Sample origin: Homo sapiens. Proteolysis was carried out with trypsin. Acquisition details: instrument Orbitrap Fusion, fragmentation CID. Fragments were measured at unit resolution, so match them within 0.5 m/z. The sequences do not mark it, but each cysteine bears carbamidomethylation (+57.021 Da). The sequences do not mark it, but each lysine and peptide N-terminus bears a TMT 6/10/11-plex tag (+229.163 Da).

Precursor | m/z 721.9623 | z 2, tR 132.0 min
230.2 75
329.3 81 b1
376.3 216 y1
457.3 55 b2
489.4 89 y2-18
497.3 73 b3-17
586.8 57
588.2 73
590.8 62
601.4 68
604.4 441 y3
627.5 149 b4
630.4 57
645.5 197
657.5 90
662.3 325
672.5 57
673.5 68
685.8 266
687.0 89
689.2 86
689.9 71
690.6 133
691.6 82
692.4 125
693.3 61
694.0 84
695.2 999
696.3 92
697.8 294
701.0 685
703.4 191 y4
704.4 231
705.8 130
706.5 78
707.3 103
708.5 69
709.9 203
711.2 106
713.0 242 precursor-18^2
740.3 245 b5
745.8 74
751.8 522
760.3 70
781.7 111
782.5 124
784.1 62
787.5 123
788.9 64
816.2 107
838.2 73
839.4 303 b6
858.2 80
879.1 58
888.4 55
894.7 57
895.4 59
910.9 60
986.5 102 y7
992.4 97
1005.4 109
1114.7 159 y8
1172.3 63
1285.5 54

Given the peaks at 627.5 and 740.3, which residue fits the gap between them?
The residue mass of leucine or isoleucine (L/I) is 113.1, which matches the gap of 112.8.

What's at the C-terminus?
K, that is, lysine.

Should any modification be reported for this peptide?
No, none to report.

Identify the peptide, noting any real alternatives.
VQGLLVPMK
Confidence: 99%

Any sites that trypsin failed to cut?
None.

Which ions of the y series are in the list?
y1, y3, y4, y7 and y8.

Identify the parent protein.
Nuclear pore complex protein Nup214 (NUP214, P35658), residues 84 to 92.

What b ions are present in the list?
b1, b2, b4, b5 and b6.